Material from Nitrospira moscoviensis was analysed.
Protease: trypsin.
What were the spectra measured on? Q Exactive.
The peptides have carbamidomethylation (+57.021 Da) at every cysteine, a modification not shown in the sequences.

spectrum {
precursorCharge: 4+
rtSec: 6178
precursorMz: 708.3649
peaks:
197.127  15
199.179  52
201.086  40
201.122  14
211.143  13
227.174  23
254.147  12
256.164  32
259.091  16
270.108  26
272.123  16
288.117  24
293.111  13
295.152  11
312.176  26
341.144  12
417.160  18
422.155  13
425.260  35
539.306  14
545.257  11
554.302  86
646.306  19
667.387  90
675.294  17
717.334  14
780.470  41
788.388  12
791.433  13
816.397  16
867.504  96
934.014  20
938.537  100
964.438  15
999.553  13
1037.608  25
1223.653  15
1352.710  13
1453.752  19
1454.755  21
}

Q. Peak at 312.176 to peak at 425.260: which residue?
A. The difference is 113.084, which corresponds to leucine or isoleucine (L/I), residue mass 113.084.

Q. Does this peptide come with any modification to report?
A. No.

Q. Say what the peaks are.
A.
312.176	y2
425.260	y3
554.302	y4
667.387	y5
780.470	y6
867.504	y7
938.537	y8
1037.608	y9
1223.653	y11
1352.710	y12
1453.752	y13
791.433	y14 2+
934.014	y17 2+
256.164	b3
295.152	y2-NH3
199.179	internal-LI-CO
201.086	internal-AE
201.122	internal-SL
227.174	internal-LI
259.091	internal-EE
270.108	internal-AES-H2O
272.123	internal-AAE
288.117	internal-AES
293.111	internal-YE
417.160	internal-TEDA
422.155	internal-YEE
1454.755	y13 13C

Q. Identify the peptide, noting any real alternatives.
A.
1) LAAESAYEEIATKTEDAVASLIEIHR | confident